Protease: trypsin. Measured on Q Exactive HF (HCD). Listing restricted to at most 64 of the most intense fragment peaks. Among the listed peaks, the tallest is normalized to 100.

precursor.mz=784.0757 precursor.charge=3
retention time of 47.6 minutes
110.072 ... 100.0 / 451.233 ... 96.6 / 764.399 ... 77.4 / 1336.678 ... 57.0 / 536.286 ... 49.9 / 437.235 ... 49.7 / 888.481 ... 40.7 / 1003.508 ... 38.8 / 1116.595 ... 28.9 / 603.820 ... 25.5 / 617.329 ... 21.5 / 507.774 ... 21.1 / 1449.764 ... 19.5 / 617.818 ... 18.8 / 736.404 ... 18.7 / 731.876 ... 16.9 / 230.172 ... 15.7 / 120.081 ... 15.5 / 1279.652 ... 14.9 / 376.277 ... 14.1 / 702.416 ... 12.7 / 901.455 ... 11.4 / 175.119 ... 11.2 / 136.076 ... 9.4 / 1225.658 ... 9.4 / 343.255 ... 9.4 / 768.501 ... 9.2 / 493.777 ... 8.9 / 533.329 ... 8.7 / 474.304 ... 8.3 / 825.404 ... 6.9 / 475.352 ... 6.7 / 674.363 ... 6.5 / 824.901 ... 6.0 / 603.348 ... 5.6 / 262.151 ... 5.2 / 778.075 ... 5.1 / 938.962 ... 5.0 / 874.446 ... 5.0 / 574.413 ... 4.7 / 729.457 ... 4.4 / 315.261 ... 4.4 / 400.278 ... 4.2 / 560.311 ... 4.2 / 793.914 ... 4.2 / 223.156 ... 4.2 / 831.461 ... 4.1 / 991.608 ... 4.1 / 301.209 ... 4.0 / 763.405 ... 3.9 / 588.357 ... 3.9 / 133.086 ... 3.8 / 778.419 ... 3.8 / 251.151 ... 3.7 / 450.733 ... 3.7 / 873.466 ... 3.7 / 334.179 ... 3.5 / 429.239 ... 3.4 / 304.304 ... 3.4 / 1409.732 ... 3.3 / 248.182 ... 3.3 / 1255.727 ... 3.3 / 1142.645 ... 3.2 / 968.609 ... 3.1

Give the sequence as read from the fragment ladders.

The precursor at m/z 784.0757 with charge 3+ has a neutral mass of 2349.205 Da.

y series, read from the C-terminus, starting from water plus a proton (19.018):
y1 175.119: +156.101 = R
y2 262.151: +87.032 = S
y4 474.304: +212.153 = a gap consistent with L/I + V
y5 603.348: +129.044 = E
y6 702.416: +99.068 = V
y7 831.461: +129.045 = E
y8 888.481: +57.020 = G
y9 1003.508: +115.027 = D
y10 1116.595: +113.087 = L/I
y11 1279.652: +163.057 = Y
y12 1336.678: +57.026 = G
y13 1449.764: +113.086 = L/I
Going from the last y ion to the whole peptide (MH+): 900.45 = an open gap

b ions read from the N-terminal end; the starting point is a proton (1.007):
b1 301.209: +300.202 = A with the terminal +229.16
b2 400.278: +99.069 = V
b3 560.311: +160.033 = C(+57.02)
b4 617.329: +57.018 = G
b5 764.399: +147.070 = F
b6 901.455: +137.056 = H

That gives [TMT6plex]-AVC[Carbamidomethyl]GFHLGYLDGEVE<212.153>SR; these steps do not settle the rest. L stands for leucine or isoleucine, which have the same mass.

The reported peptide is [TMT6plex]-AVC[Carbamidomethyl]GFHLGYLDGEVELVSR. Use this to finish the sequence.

212.153 = LV (calculated 212.152)
Calculated mass 2349.199 Da; observed 2349.205 Da.

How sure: confident, 99%
Matched peaks: 110.07 [imm. H], 451.23 [b6++], 764.40 [b5], 1336.68 [y12], 536.29 [b8++], 888.48 [y8], 1003.51 [y9], 1116.60 [y10], 617.33 [b4], 507.77 [b7++], 1449.76 [y13], 617.82 [b9++], 736.40 [a5], 731.88 [b11++], 230.17 [whole tag], 120.08 [imm. F], 1279.65 [y11], 702.42 [y6], 901.46 [b6], 175.12 [y1], 136.08 [imm. Y], 474.30 [y4], 825.40 [b13++ 13C], 674.36 [b10++], 824.90 [b13++], 603.35 [y5], 262.15 [y2], 778.08 [parent-H2O+++], 938.96 [b15++], 874.45 [b14++], 400.28 [b2], 560.31 [b3], 793.91 [y14++], 223.16 [internal-HL-CO], 831.46 [y7], 301.21 [b1], 251.15 [internal-HL], 873.47 [a6], 334.18 [internal-LGY]